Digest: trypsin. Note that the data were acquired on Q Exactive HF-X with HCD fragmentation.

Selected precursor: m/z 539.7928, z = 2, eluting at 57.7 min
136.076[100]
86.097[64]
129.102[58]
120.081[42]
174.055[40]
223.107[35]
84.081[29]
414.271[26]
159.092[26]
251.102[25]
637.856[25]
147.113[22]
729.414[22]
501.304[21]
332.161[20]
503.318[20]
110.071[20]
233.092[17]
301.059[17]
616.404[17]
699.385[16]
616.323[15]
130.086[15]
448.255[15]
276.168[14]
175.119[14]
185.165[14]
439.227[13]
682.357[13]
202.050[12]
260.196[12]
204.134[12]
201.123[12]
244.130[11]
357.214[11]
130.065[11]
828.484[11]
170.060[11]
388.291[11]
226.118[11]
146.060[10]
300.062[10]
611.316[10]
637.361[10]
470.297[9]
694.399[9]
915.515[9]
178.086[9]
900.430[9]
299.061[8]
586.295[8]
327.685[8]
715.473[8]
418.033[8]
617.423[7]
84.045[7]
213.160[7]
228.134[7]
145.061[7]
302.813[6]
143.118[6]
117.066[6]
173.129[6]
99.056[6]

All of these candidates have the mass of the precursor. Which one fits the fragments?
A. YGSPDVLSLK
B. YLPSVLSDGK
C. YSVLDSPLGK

Answer: C

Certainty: 0.99
Fragment matches:
imm. K-NH3 84.081
imm. L/I 86.097
y1-H2O 129.102
y1-NH3 130.086
imm. Y 136.076
y1 147.113
y2 204.134
a2 223.107
b2-H2O 233.092
b2 251.102
b3-H2O 332.161
y4 414.271
y5 501.304
y6 616.323
y7 729.414
y8 828.484
y9 915.515